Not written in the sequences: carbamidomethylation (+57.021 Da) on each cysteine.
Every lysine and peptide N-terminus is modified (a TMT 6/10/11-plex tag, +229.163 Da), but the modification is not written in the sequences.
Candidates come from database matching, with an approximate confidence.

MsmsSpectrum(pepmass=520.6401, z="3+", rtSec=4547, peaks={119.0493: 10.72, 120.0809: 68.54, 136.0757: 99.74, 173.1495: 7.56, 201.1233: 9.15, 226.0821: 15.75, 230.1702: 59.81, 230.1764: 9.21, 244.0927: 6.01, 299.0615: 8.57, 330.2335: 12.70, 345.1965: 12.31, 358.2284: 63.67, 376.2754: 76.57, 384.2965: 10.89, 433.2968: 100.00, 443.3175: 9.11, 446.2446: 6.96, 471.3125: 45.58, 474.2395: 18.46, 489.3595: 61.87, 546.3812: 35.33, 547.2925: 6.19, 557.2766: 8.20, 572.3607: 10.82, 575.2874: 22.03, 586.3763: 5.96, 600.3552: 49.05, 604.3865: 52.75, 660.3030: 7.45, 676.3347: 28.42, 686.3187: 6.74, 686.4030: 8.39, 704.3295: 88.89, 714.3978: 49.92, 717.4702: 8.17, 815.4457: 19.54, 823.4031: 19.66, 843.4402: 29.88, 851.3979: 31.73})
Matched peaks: {"230.17": "intact tag", "330.23": "a1", "358.23": "b1", "376.28": "y1", "443.32": "a2", "471.31": "b2", "489.36": "y2", "572.36": "a3", "586.38": "y3-H2O", "600.36": "b3", "604.39": "y3", "686.40": "a4", "714.40": "b4", "717.47": "y4", "815.45": "a5", "843.44": "b5"}
Assignment: QLENELDLK
Confidence: 0.99
PTMs: only the fixed ones
Matched intensity: 47%
Taxon: Homo sapiens
Neutral mass: 1558.898 Da
Probably mixed in: DETEFYLGK (3+), giving y2 433.30, b2 474.24, y3 546.38, b3 575.29, b4 704.33, b5 851.40

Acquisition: The sample was sourced from Homo sapiens. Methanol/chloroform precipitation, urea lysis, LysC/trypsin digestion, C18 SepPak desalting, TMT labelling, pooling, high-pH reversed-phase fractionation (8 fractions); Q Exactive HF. Experimental condition: run type: fraction series; material: cells; fraction: 3. The proteins underwent trypsin digestion. The fragmentation method was HCD, and the measurements were made on Q Exactive HF.